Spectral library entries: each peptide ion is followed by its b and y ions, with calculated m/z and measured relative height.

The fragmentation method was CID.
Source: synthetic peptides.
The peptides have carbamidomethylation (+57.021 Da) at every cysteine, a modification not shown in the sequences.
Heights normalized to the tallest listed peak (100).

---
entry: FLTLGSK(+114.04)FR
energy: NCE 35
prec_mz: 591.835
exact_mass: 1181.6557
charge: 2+
mz: [175.119,261.160,322.187,354.693,362.207,411.235,431.245,461.759,475.292,504.779,518.301,532.313,564.325,619.345,651.357,708.379,821.463,861.483,922.510,1008.551]
rel_int: [1.0,16.0,13.0,3.0,18.0,2.0,2.0,43.0,3.0,3.0,5.0,4.0,12.0,2.0,21.0,100.0,26.0,8.0,47.0,4.0]
annotation: ["y1","b2","y2","y5^2+","b3","y6^2+","b7^2+","y7^2+","b4","b8^2+","y8^2+","b5","y3","b6","y4","y5","y6","b7","y7","b8"]

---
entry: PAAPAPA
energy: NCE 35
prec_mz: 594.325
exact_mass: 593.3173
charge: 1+
mz: [187.108,240.134,258.145,337.187,355.198,408.224,426.235,497.272,505.277]
rel_int: [40.0,15.0,14.0,24.0,96.0,100.0,51.0,6.0,13.0]
annotation: ["y2","b3","y3","b4","y4","b5","y5","y6","b6"]

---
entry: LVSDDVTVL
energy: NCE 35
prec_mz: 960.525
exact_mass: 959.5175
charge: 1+
mz: [415.219,530.246,629.314,730.362,748.372,829.430]
rel_int: [2.6,7.8,19.5,41.6,2.6,100.0]
annotation: ["b4","b5","b6","b7","y7","b8"]

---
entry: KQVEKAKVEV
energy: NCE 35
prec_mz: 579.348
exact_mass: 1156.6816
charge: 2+
mz: [247.129,257.161,346.197,356.229,406.753,456.287,474.292,485.272,515.301,520.809,545.329,613.367,673.424,684.404,802.467,812.499,901.535,911.567,1029.594,1040.610]
rel_int: [6.0,6.0,4.0,6.0,7.0,28.0,8.0,7.0,67.0,100.0,13.0,8.0,12.0,8.0,18.0,20.0,38.0,20.0,17.0,1.0]
annotation: ["y2","b2","y3","b3","b7^2+","b8^2+","y4","b4","y9^2+","b9^2+","y5","b5","y6","b6","y7","b7","y8","b8","y9","b9"]

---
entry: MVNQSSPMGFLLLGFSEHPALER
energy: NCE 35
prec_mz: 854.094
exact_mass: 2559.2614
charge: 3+
mz: [345.159,361.701,417.246,473.218,543.272,560.250,571.783,585.336,628.325,647.282,684.867,722.394,741.409,744.334,814.943,843.454,908.974,938.469,957.501,988.474,1001.017,1037.000,1044.533,1072.519,1079.465,1085.537,1108.562,1142.559,1165.583,1193.582,1215.118,1255.643]
rel_int: [3.0,1.0,2.0,5.0,4.0,6.0,3.0,4.0,2.0,4.0,1.0,4.0,5.0,1.0,2.0,5.0,2.0,3.0,81.0,1.0,72.0,2.0,100.0,1.0,2.0,1.0,21.0,6.0,50.0,2.0,4.0,1.0]
annotation: ["b3","y6^2+","y3","b4","y9^2+","b5","y10^2+","y5","y11^2+","b6","y12^2+","y6","y13^2+","b7","y14^2+","y15^2+","y16^2+","y8","y17^2+","b18^2+","y18^2+","b19^2+","y19^2+","b20^2+","b10","y9","y20^2+","y10","y21^2+","b22^2+","y22^2+","y11"]

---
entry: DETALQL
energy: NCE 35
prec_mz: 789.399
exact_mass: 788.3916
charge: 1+
mz: [245.077,260.160,346.124,373.245,417.162,444.282,530.246,545.329,658.304,674.372]
rel_int: [1.0,5.0,2.0,10.0,17.0,4.0,73.0,14.0,100.0,3.0]
annotation: ["b2","y2","b3","y3","b4","y4","b5","y5","b6","y6"]

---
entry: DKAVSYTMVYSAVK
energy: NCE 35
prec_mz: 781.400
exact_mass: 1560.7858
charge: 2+
mz: [244.129,315.166,317.218,404.250,414.235,501.267,567.314,664.330,666.382,723.887,765.378,797.423,896.418,898.470,995.487,1061.534,1148.566,1158.550,1245.582,1247.634,1316.619,1318.671,1415.688]
rel_int: [4.0,6.0,2.0,5.0,17.0,4.0,12.0,8.0,9.0,25.0,6.0,13.0,4.0,27.0,7.0,28.0,100.0,5.0,2.0,40.0,4.0,38.0,6.0]
annotation: ["b2","b3","y3","y4","b4","b5","y5","b6","y6","y13^2+","b7","y7","b8","y8","b9","y9","y10","b10","b11","y11","b12","y12","b13"]

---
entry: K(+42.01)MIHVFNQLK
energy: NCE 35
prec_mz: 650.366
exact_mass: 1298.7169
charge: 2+
mz: [260.197,302.153,326.186,374.721,388.255,399.720,415.237,443.251,456.742,499.793,502.298,520.771,552.296,565.313,577.313,748.435,798.433,885.494,912.476,998.578,1040.535,1129.619,1153.619]
rel_int: [17.0,38.0,2.0,3.0,14.0,3.0,40.0,11.0,10.0,18.0,28.0,37.0,40.0,13.0,11.0,56.0,23.0,100.0,18.0,53.0,42.0,4.0,42.0]
annotation: ["y2","b2","b5^2+","y6^2+","y3","b6^2+","b3","y7^2+","b7^2+","y8^2+","y4","b8^2+","b4","y9^2+","b9^2+","y6","b6","y7","b7","y8","b8","y9","b9"]

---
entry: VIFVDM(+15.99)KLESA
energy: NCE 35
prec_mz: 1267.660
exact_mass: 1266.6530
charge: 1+
mz: [459.297,547.309,574.324,694.344,721.359,809.371,849.454,908.439,962.538,1055.508,1091.581,1168.592,1178.613]
rel_int: [1.0,5.0,3.0,19.0,10.0,9.0,19.0,4.0,58.0,18.0,100.0,1.0,63.0]
annotation: ["b4","y5","b5","y6","b6","y7","b7","y8","b8","y9","b9","y10","b10"]

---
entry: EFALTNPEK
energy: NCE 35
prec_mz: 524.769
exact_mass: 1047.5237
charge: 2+
mz: [244.129,276.155,277.118,294.653,348.155,351.195,373.208,386.714,460.248,461.239,487.251,562.287,588.299,676.330,701.383,772.420,773.383,902.425,919.488]
rel_int: [2.0,2.0,7.0,2.0,4.0,2.0,35.0,12.0,4.0,5.0,57.0,6.0,100.0,6.0,17.0,16.0,10.0,3.0,2.0]
annotation: ["y4^2+","y2","b2","y5^2+","b3","y6^2+","y3","y7^2+","y8^2+","b4","y4","b5","y5","b6","y6","y7","b7","b8","y8"]